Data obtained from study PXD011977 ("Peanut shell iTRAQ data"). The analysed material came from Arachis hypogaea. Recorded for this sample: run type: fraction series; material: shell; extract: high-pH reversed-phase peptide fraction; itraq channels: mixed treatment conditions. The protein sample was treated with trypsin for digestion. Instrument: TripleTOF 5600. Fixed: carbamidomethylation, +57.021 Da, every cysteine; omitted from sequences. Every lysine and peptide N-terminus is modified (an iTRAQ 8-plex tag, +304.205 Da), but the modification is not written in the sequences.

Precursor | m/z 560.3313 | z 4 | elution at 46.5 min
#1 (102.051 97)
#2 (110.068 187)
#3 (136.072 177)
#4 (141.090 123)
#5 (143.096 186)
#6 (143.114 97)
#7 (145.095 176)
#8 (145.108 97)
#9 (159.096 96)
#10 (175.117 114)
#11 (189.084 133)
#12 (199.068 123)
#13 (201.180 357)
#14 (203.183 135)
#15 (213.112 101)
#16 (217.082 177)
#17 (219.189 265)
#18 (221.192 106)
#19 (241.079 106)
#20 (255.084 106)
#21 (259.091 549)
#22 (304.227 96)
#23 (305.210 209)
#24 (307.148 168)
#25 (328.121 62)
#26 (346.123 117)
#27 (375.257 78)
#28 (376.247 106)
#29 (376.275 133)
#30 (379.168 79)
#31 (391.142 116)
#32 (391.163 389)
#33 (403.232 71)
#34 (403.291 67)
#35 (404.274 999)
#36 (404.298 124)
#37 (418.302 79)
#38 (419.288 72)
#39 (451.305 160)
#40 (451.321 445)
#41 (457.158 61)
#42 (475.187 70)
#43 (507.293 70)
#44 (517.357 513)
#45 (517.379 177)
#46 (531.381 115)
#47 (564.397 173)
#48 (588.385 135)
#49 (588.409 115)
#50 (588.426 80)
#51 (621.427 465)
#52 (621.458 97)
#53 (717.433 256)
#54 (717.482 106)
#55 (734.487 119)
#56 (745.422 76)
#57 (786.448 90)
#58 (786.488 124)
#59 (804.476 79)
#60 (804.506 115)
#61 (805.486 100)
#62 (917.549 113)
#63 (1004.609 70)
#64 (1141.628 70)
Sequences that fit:
1. VIAESLSEEEIIGLK (confidence 99%)
Mass error: -0.8 ppm
Bonds covered: 10 of 14
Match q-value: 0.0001
Measured neutral mass: 2237.296 Da
Order not shown by the fragments: E8-I12
Peak annotations: 451.321 is y1, 564.397 is y2, 621.427 is y3, 404.274 is b1, 517.357 is b2, 588.409 is b3, 717.433 is b4, 804.476 is b5, 917.549 is b6, 1004.609 is b7, 717.482 is y4-NH3, 786.448 is b5-H2O, 346.123 is int(SEE), 305.210 is cleaved tag